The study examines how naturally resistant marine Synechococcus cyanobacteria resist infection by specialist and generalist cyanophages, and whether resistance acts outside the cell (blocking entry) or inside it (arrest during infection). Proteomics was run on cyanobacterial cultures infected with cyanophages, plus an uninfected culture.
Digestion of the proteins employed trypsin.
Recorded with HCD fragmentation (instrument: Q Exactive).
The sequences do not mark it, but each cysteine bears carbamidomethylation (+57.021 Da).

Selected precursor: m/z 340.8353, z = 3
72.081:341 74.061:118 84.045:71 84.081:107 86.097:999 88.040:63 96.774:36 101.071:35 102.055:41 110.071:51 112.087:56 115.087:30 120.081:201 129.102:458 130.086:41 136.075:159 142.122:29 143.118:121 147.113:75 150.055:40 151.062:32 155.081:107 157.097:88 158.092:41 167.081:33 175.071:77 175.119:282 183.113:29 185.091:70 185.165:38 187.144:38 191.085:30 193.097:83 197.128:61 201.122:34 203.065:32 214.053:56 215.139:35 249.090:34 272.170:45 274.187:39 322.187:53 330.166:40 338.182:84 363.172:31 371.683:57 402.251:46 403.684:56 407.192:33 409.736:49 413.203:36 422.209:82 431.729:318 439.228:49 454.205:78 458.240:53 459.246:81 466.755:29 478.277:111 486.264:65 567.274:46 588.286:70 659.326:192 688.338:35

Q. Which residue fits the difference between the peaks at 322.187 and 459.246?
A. Difference 137.059, in line with histidine (H) (residue mass 137.059).

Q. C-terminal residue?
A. Arginine, written R.

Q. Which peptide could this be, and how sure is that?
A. {"LTM[+15.9949]AEHFR": "99%"}

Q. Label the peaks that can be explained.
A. Imm-T 74.061, Imm-E-H2O 84.045, Imm-L/I 86.097, Imm-E 102.055, Imm-H 110.071, Imm-R-NH3 112.087, Imm-F 120.081, y1-NH3 158.092, y1 175.119, a2 187.144, b2-H2O 197.128, b2 215.139, y2 322.187, y5(2+) 330.166, y6-CH4SO(2+) 371.683, y6(2+) 403.684, y7-CH4SO(2+) 422.209, y7(2+) 454.205, y3 459.246, y4 588.286, y5 659.326

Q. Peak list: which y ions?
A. y1, y2, y3, y4, y5, y6 and y7.